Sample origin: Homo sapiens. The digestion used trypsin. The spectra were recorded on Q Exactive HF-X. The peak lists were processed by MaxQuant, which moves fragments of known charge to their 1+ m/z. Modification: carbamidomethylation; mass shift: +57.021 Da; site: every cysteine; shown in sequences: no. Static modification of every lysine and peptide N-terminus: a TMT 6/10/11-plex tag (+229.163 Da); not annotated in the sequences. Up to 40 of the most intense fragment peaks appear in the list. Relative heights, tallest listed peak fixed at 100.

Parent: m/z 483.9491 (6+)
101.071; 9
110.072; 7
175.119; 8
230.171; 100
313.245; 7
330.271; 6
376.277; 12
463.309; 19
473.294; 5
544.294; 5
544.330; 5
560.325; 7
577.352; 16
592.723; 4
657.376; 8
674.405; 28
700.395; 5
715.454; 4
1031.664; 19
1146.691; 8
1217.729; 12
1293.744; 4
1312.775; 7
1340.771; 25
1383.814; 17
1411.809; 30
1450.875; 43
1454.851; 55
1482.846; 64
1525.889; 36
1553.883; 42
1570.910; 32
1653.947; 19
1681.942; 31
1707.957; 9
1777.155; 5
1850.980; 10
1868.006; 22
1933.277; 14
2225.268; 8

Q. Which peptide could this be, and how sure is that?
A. AGADRPKGEAAAQADKPNSK, 99%

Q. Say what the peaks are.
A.
m/z 101.071: imm. Q
m/z 230.171: whole tag
m/z 376.277: y1+
m/z 463.309: y2+
m/z 473.294: DK internal
m/z 544.294: b4+
m/z 544.330: KGE internal
m/z 560.325: y3-NH3+
m/z 577.352: y3+
m/z 657.376: y4-NH3+
m/z 674.405: y4+
m/z 700.395: b5+
m/z 1031.664: y5+
m/z 1146.691: y6+
m/z 1217.729: y7+
m/z 1312.775: a9+
m/z 1340.771: b9+
m/z 1383.814: a10+
m/z 1411.809: b10+
m/z 1454.851: a11+
m/z 1482.846: b11+
m/z 1525.889: a12+
m/z 1553.883: b12+
m/z 1653.947: a13+
m/z 1681.942: b13+
m/z 1850.980: b15-NH3+
m/z 1868.006: b15+
m/z 2225.268: b16+